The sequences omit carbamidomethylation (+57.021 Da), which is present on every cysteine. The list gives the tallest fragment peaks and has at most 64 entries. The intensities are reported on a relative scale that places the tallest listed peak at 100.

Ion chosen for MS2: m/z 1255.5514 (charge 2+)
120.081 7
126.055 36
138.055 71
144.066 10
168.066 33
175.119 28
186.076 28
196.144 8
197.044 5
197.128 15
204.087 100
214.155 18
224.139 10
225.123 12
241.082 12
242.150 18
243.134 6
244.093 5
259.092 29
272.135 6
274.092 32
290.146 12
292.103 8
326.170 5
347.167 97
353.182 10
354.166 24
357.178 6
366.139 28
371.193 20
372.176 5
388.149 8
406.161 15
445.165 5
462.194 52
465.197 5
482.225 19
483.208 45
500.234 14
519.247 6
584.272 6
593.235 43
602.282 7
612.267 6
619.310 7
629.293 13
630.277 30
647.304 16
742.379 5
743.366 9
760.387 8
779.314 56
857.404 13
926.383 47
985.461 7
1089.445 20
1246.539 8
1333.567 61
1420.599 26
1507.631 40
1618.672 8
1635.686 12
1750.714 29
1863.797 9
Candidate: QLEEFLN(deam)QSSPFYFWMN(deam)GDR
Posterior probability: 0.95
Mods: deamidation on N7 and deamidation on N17
Molecular formula: C115H156N26O36S
Calculated monoisotopic mass: 2509.0896 Da
Bond coverage: 17 of 19
Species: Homo sapiens
Observed mass: 2509.088 Da
Peak labels: y1 at 175.119 | y2 at 290.146 | y3 at 347.167 | y4 at 462.194 | y5 at 593.235 | y6 at 779.314 | y7 at 926.383 | y8 at 1089.445 | y10 at 1333.567 | y11 at 1420.599 | y12 at 1507.631 | y13 at 1635.686 | y14 at 1750.714 | y15 at 1863.797 | b2 at 242.150 | b3 at 371.193 | b4 at 500.234 | b5 at 647.304 | b6 at 760.387 | y2-H2O at 272.135 | y4-NH3 at 445.165 | y13-NH3 at 1618.672 | b2-H2O at 224.139 | b2-NH3 at 225.123 | b3-H2O at 353.182 | b3-NH3 at 354.166 | b4-H2O at 482.225 | b4-NH3 at 483.208 | b5-H2O at 629.293 | b5-NH3 at 630.277 | b6-H2O at 742.379 | b6-NH3 at 743.366 | b7-H2O at 857.404 | b8-H2O at 985.461 | a2 at 214.155 | a5 at 619.310 | parent-H2O++ at 1246.539 | internal EE-H2O at 241.082 | internal LE at 243.134 | internal N(deam)Q at 244.093 | internal EE at 259.092 | internal LN(deam)Q at 357.178 | internal LEE at 372.176 | internal EEF-H2O at 388.149 | internal EEF at 406.161 | internal FWM at 465.197 | internal LEEF at 519.247 | Imm-F at 120.081

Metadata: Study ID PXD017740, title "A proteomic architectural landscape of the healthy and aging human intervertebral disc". The sample was obtained from Homo sapiens. Recorded for this sample: material: intervertebral disc; extract: 4M guanidine hydrochloride extract, tryptic peptides; fraction: high pH reversed-phase fraction 2. Proteins were digested with trypsin. For these measurements the instrument was Orbitrap Fusion Lumos and fragmentation was done by HCD.